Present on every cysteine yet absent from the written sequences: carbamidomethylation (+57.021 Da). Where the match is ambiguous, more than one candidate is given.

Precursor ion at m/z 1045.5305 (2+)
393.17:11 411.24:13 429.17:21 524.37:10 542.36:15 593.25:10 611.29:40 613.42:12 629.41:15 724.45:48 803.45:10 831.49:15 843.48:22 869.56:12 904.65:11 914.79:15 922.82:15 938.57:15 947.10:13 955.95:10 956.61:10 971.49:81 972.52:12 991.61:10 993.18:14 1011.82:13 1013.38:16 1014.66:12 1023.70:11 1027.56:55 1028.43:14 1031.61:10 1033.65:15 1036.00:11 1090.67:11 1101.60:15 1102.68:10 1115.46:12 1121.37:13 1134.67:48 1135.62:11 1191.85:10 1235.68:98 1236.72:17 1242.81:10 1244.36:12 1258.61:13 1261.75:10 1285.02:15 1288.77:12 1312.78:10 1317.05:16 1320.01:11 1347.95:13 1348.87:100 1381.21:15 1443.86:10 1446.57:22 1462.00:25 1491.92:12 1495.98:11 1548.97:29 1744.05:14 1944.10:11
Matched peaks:
m/z 411.24: b4-18
m/z 429.17: b4
m/z 524.37: b5-18
m/z 542.36: b5
m/z 611.29: b6-18
m/z 613.42: y5
m/z 629.41: b6
m/z 724.45: b7-18
m/z 831.49: y15(2+)
m/z 843.48: y7
m/z 914.79: y8
m/z 938.57: b9-18
m/z 956.61: b9
m/z 971.49: y9
m/z 972.52: y9 M+1
m/z 1101.60: b10-18
m/z 1102.68: b10-18 M+1
m/z 1134.67: y10
m/z 1135.62: y10 M+1
m/z 1235.68: y11
m/z 1236.72: y11 M+1
m/z 1348.87: y12
m/z 1443.86: y13-18
m/z 1462.00: y13
m/z 1548.97: y14
m/z 1744.05: b16
m/z 1944.10: b18
Leading candidate: (+26)-EGTDLSIITYGAMVHESLK
Conf.: 0.85
Mass error: +3.0 ppm | Intensity explained: 60% | Cleavages seen: 12 of 18 | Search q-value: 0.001 | Taxon: Bacillus subtilis | Order not fixed by the main ion series: E1-D4, M13-V14, H15-E16, S17-L18

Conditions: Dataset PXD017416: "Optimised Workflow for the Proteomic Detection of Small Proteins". Taxonomy: Bacillus subtilis subsp. subtilis str. 168. Proteins were subjected to digestion with trypsin. Note that fragmentation was by CID. Fragment masses are of low resolution, good to about 0.5 m/z.